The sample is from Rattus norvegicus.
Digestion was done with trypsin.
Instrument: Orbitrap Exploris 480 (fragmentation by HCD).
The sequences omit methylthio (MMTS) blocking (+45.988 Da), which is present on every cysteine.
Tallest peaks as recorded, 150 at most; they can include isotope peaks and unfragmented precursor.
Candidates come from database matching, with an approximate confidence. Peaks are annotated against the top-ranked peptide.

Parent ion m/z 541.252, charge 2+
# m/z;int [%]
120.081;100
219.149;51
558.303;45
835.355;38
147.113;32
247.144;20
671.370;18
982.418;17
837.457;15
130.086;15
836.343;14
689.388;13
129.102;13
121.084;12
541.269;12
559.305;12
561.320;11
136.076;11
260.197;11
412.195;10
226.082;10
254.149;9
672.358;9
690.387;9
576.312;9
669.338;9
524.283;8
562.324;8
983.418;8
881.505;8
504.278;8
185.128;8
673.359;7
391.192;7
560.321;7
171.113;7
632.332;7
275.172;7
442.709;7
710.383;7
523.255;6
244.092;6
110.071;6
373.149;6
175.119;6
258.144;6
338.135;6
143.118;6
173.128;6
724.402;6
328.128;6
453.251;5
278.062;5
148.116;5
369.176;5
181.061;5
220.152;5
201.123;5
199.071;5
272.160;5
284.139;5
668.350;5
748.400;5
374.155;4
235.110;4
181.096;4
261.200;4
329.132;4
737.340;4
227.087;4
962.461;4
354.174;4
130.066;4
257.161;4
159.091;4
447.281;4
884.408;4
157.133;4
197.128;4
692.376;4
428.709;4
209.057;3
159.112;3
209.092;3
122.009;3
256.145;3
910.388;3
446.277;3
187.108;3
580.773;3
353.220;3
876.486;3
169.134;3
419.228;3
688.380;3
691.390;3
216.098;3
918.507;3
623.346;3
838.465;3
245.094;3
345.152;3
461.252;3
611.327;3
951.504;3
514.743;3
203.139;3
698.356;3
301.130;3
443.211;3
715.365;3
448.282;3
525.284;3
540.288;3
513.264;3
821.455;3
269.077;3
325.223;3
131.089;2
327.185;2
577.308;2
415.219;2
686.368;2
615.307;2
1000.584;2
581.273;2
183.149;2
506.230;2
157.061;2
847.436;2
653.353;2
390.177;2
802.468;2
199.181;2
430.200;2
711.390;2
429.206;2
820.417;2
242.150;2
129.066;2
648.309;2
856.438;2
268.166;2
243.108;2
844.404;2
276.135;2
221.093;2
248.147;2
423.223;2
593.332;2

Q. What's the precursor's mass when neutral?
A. It comes to 1080.489 Da, via (m/z − 1.00728) × 2.

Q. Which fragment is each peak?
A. y1 = 147.11, y2 = 275.17, y3 = 461.25, y4 = 558.30, y5 = 686.37, y6 = 835.36, y7 = 982.42, b2 = 247.14, y1-H2O = 129.10, y1-NH3 = 130.09, y2-H2O = 257.16, y2-NH3 = 258.14, y4-H2O = 540.29, y5-NH3 = 669.34, a2 = 219.15, int PW-CO = 256.15, int CQ = 278.06, int PW = 284.14, int QPW = 412.20, imm F = 120.08, imm W = 159.09, imm F 13C = 121.08, y1-NH3 13C = 131.09, y1 13C = 148.12, a2 13C = 220.15, b2 13C = 248.15, y4 13C = 559.31, y7 13C = 983.42

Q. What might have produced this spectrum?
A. VFCQPWQK (prob. 0.99)

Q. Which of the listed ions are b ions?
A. b2.

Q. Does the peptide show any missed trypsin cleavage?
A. None.

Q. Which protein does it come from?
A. Complement factor I (Cfi, Q9WUW3), residues 49 to 56.